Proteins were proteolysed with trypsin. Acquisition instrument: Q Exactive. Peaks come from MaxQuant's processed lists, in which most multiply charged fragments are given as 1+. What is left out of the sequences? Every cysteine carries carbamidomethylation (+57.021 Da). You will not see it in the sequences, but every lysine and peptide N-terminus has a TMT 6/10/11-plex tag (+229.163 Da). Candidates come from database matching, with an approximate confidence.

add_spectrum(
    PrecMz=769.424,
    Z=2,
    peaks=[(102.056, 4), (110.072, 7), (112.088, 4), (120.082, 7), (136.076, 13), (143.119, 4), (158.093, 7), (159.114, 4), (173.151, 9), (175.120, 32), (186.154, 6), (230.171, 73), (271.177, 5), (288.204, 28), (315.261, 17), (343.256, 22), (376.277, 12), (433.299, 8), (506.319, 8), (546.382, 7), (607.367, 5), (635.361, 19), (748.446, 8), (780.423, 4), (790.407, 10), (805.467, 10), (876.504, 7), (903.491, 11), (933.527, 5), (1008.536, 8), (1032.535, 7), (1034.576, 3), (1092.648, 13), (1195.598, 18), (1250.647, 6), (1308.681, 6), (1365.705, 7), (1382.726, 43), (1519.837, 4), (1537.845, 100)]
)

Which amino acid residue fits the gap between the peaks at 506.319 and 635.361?
Here the gap is 129.042, a match for glutamate (E) with its residue mass of 129.043.

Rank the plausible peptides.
{"LYEIGAGTSEIR": "very high, 99%"}

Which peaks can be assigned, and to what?
175.12 y1 +R
288.20 y2 +I
790.41 y8
903.49 y9 +I
1032.54 y10 +E
1195.60 y11 +Y
343.26 b1 +L
506.32 b2 +Y
635.36 b3 +E
748.45 b4 +I
805.47 b5 +G
876.50 b6 +A
933.53 b7 +G
1034.58 b8 +T
1250.65 b10 +SE
158.09 y1-NH3
271.18 y2-NH3
315.26 a1
607.37 a3
1537.85 precursor
102.06 imm. E
112.09 imm. R-NH3
136.08 imm. Y
230.17 tag ion

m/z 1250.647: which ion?
That peak, m/z 1250.647, is b10: the first 10 residues (LYEIGAGTSE), charge 1+.

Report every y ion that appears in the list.
y1, y2, y8, y9, y10 and y11.

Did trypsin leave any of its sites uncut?
Zero.

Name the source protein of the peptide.
Isovaleryl-CoA dehydrogenase, mitochondrial (ivd1, Q0KFA2), residues 369 to 380; number of other genes with the same peptide: 1.